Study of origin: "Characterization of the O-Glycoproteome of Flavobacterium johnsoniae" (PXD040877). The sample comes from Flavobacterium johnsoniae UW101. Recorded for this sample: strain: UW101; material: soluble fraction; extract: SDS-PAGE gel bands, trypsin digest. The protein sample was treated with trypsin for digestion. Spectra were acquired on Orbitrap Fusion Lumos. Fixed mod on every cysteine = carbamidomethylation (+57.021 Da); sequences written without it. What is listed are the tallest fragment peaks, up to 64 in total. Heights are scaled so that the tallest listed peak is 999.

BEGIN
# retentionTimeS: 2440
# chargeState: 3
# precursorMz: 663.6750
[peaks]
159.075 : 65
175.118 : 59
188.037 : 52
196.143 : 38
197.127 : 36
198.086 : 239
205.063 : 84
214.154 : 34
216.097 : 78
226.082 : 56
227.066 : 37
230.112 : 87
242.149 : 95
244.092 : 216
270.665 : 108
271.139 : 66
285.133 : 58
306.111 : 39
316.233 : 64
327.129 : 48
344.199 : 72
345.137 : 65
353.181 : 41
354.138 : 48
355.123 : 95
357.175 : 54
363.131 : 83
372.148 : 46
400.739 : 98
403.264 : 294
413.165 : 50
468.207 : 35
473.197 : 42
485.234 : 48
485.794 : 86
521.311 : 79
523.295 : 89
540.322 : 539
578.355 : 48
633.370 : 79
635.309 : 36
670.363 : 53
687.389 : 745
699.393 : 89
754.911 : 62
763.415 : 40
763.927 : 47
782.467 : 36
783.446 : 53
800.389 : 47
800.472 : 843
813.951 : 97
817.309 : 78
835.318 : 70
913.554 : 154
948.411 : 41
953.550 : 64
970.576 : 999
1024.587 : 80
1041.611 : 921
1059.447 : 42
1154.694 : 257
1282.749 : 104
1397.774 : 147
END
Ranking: {"ASGM(+15.99)TQDQLAGILFHSLR(+28.03)": 0.65}
Fragment annotation:
  316.233 y_2 +LR(+28.03)
  403.264 y_3 +S
  540.322 y_4 +H
  270.665 y_4++
  687.389 y_5 +F
  344.199 y_5++
  800.472 y_6 +L
  400.739 y_6++
  913.554 y_7 +I
  970.576 y_8 +G
  485.794 y_8++
  1041.611 y_9 +A
  521.311 y_9++
  1154.694 y_10 +L
  1282.749 y_11 +Q
  1397.774 y_12 +D
  699.393 y_12++
  763.415 y_13++ +Q
  813.951 y_14++ +T
  159.075 b_2 +AS
  216.097 b_3 +G
  363.131 b_4 +M(+15.99)
  835.318 b_8
  948.411 b_9 +L
  523.295 y_4-NH3
  670.363 y_5-NH3
  782.467 y_6-H2O
  783.446 y_6-NH3
  953.550 y_8-NH3
  1024.587 y_9-NH3
  633.370 y_11-NH3++
  754.911 y_13-NH3++
  198.086 b_3-H2O
  817.309 b_8-H2O
  1059.447 b_11-NH3
  205.063 GM(+15.99) internal
  214.154 QL-CO internal
  230.112 TQ internal
  242.149 QL internal
  244.092 QD internal
  285.133 FH internal
  306.111 GM(+15.99)T internal
  327.129 TQD-H2O internal
  345.137 TQD internal
  357.175 DQL internal
  372.148 QDQ internal
  473.197 TQDQ internal
  485.234 QDQL internal